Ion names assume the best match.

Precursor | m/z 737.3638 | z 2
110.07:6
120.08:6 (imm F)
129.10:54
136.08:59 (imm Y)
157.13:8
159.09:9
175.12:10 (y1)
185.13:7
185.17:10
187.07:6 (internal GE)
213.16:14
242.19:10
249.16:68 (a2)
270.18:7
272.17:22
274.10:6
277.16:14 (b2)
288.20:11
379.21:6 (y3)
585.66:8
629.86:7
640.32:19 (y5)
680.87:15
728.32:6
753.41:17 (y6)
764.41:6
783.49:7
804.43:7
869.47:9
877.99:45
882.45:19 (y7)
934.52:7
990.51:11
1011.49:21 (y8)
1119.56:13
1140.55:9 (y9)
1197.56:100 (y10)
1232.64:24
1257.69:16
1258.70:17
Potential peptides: {"YIGEEEINFFGR": 0.90}
Modifications: none
Calculated monoisotopic mass: 1472.6936 Da
Precursor mass error: +13.2 ppm
Intensity explained: 50%
Bonds covered: 8 of 11
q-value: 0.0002

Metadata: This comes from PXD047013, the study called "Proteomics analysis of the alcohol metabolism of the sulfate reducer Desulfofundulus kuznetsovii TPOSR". Biological source: Desulfofundulus sp. TPOSR. Sample conditions: strain: TPOSR (DSM 110707); genome: GCF_011393055.1; material: cells; treatment: lactate (20 mM) as electron donor; time: mid-exponential phase. Digest: trypsin. MS/MS on Orbitrap Exploris 480, fragmentation by HCD.